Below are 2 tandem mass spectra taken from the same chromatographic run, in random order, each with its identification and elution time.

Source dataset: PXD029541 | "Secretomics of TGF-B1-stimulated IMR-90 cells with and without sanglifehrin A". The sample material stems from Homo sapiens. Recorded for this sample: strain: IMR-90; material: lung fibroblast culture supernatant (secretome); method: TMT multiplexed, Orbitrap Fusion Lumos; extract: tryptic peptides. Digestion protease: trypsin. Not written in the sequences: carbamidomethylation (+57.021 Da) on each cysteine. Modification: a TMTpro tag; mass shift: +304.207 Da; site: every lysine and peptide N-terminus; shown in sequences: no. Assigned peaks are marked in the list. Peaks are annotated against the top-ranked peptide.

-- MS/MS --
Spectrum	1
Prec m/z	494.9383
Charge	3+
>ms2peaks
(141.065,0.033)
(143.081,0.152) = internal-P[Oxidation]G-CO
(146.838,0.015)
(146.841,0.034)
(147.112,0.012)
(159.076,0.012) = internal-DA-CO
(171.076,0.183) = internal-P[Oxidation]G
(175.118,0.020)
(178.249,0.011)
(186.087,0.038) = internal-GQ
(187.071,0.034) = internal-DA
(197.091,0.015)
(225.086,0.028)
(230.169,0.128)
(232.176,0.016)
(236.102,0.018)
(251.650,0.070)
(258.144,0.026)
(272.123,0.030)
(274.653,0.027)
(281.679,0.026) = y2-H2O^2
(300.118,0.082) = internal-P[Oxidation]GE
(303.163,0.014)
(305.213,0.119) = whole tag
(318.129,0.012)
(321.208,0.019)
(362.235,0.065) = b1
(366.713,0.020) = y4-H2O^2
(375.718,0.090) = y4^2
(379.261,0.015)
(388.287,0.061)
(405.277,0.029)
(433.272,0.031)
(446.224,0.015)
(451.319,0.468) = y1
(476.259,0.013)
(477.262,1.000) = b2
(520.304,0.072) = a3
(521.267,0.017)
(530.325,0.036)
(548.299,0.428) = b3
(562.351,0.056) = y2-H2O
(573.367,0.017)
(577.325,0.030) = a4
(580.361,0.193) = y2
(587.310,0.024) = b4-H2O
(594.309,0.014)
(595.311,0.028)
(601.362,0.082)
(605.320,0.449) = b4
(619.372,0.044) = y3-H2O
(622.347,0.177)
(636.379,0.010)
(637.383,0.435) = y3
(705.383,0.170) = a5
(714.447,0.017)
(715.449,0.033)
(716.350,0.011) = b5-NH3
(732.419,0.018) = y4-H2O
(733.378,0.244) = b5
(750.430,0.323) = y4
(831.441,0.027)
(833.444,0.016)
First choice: GDAGQP[Oxidation]GEK
Certainty: 0.90
Retention time: 32.7 min

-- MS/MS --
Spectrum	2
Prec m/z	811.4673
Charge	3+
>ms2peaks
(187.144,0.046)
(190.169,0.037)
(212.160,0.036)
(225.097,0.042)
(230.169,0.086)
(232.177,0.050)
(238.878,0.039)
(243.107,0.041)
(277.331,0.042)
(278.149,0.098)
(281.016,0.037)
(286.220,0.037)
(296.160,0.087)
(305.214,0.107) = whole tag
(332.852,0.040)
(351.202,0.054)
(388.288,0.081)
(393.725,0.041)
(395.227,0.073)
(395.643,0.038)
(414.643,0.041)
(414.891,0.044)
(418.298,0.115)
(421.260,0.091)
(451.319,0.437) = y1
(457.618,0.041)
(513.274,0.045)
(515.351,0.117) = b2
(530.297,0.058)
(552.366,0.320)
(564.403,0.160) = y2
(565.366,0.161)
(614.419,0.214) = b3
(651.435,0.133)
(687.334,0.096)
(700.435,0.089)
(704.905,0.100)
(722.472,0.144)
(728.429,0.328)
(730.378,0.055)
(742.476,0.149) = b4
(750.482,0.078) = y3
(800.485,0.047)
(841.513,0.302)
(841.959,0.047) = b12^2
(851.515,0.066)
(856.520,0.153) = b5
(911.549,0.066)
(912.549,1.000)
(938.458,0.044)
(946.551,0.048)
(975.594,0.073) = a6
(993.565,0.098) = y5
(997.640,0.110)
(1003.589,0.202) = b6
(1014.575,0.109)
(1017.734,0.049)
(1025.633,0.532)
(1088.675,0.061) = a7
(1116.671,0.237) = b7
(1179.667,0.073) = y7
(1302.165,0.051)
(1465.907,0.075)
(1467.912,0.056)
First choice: PLVQNFLHSVNEWLK
Certainty: 0.99
Retention time: 83.6 min